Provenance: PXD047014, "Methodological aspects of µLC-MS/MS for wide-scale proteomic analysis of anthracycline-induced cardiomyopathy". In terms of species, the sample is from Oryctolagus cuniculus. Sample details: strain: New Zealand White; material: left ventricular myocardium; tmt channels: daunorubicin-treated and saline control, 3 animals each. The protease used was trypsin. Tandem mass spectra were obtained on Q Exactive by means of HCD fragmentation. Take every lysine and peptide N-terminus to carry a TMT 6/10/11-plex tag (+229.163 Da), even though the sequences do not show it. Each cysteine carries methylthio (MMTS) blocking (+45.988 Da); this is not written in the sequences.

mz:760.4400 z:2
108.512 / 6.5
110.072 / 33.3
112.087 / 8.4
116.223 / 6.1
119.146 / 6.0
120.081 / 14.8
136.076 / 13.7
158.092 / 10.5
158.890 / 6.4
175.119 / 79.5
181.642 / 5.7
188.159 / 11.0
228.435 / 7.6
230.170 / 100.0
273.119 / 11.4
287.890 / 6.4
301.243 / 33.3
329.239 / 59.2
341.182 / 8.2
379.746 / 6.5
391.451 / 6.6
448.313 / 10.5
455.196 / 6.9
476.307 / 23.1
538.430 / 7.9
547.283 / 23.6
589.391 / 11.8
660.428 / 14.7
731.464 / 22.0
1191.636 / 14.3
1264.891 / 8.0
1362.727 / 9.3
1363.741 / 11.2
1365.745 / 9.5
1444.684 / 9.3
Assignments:
R-17 immonium	112.087
F immonium	120.081
y(1)-17	158.092
y(1)	175.119
tag ion	230.170
y(2)-17	273.119
a(1)	301.243
b(1)	329.239
a(2)	448.313
b(2)	476.307
y(5)	547.283
b(3)	589.391
b(4)	660.428
b(5)	731.464
y(11)	1191.636
Assignment: VFLAALEGSLDR (confident)
Formula: C66[13C]4H115N16[15N]O20
Mass error: +3.0 ppm
Explained intensity: 70%
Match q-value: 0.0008
Protein's organism: Oryctolagus cuniculus
Residues the ladder does not order: L6-E7, G8-D11